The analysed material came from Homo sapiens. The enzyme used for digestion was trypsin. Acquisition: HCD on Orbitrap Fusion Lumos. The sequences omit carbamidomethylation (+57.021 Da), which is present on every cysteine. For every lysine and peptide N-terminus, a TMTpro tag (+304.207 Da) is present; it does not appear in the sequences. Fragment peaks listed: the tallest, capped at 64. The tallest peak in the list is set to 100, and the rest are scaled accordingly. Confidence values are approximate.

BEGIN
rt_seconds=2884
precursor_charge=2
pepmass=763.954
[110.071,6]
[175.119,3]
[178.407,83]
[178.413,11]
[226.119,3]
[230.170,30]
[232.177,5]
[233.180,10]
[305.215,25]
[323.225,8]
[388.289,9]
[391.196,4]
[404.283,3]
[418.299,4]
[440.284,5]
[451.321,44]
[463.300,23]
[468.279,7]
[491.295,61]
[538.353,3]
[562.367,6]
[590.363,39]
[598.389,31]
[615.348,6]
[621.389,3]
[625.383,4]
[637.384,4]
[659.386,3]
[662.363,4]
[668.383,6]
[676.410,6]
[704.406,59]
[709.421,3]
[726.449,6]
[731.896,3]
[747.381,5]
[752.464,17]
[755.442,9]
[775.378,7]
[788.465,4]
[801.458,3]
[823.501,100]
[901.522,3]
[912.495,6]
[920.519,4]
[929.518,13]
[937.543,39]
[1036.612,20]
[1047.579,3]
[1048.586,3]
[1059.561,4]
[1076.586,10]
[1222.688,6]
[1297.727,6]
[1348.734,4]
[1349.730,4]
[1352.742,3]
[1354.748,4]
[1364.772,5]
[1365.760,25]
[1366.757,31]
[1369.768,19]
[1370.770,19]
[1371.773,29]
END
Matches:
* WVNPQFK [99%]
Formula: C61[13C]14H113N13[15N]4O16
Bonds covered: 6 of 6
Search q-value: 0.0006
Organism: Homo sapiens
Order not fixed by the main ion series: none
Identified fragments: {"internal-PQ": 226.119, "whole tag": 305.215, "y1": 451.321, "a1": 463.300, "b1": 491.295, "a2": 562.367, "b2": 590.363, "y2": 598.389, "a3": 676.410, "b3": 704.406, "y3-NH3": 709.421, "y3": 726.449, "p-NH3++": 755.442, "b4": 801.458, "y4": 823.501, "a5": 901.522, "b5-NH3": 912.495, "y5-NH3": 920.519, "b5": 929.518, "y5": 937.543, "y6": 1036.612, "a6": 1048.586, "b6-NH3": 1059.561, "b6": 1076.586}